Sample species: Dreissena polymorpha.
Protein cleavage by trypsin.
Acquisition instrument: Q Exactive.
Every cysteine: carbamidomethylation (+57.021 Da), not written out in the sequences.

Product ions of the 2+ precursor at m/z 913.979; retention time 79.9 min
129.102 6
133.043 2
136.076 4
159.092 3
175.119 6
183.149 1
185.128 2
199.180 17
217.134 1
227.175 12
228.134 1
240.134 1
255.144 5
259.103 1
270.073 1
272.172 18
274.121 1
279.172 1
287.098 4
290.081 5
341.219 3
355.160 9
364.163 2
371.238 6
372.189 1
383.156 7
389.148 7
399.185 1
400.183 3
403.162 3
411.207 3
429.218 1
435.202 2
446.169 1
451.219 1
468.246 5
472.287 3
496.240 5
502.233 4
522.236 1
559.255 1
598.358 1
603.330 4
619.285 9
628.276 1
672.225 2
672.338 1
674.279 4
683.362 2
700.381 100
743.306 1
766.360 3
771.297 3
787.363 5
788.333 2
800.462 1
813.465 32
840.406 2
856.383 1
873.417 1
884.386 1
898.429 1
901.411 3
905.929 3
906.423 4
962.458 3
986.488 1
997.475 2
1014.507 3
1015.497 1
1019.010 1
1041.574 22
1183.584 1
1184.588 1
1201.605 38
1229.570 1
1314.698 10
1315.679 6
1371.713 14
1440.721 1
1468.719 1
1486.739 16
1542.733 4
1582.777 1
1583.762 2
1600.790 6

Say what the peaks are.
175.119 = y1 +R, 272.172 = y2 +P, 371.238 = y3 +V, 472.287 = y4 +T, 603.330 = y5 +M, 700.381 = y6 +P, 813.465 = y7 +I, 1041.574 = y9 +EV, 1201.605 = y10 +C, 1314.698 = y11 +L, 1371.713 = y12 +G, 1486.739 = y13 +N[+0.9840], 1600.790 = y14 +N, 227.175 = b2 +LL, 341.219 = b3 +N, 255.144 = y2-NH3, 683.362 = y6-NH3, 1183.584 = y10-H2O, 1184.588 = y10-NH3, 1468.719 = y13-H2O, 1582.777 = y14-H2O, 1583.762 = y14-NH3, 496.240 = b5-NH3, 997.475 = b9-NH3, 199.180 = a2, 228.134 = internal LN, 274.121 = internal LC, 287.098 = internal NN[+0.9840]G, 290.081 = internal CE, 389.148 = internal CEV, 400.183 = internal LNN[+0.9840]G, 403.162 = internal LCE, 429.218 = internal PMTV, 446.169 = internal N[+0.9840]GLC, 502.233 = internal LCEV, 133.043 = imm C(cam)

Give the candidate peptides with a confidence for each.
{"LLNN[+0.9840]GLCEVIPMTVPR": 0.99}

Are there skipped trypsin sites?
It has none.